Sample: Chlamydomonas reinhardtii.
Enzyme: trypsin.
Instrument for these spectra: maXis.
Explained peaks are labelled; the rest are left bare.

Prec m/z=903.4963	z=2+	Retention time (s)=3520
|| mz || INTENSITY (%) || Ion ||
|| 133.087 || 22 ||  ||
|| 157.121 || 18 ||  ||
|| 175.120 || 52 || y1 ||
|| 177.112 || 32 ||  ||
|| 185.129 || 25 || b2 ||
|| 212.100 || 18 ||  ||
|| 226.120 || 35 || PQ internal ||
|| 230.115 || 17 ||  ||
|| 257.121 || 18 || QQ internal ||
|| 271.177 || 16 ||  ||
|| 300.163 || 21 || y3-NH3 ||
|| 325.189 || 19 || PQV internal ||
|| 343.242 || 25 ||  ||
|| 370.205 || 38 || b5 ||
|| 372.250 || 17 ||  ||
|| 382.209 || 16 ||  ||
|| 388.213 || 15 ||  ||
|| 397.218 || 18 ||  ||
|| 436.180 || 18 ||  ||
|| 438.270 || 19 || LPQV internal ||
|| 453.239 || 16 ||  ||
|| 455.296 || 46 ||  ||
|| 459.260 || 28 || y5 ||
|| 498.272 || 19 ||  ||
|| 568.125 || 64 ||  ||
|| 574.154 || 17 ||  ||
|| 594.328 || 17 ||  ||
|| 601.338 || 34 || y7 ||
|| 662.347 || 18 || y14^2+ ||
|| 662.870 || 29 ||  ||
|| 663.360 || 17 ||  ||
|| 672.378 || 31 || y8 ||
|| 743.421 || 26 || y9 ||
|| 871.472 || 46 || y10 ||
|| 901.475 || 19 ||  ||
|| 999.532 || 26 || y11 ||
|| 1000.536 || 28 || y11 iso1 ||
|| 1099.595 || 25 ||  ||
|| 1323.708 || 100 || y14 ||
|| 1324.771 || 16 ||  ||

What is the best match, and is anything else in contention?
ALAGGLPQVQQAAAAAAAAR, secure

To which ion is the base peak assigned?
mz=1323.708; ion=y14; description=the last 14 residues (PQVQQAAAAAAAAR), charge 1+

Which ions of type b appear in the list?
b2 and b5.

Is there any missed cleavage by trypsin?
No missed sites.

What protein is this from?
Uncharacterized protein (CHLRE_14g610900v5, A0A2K3CXB6), residues 719 to 738.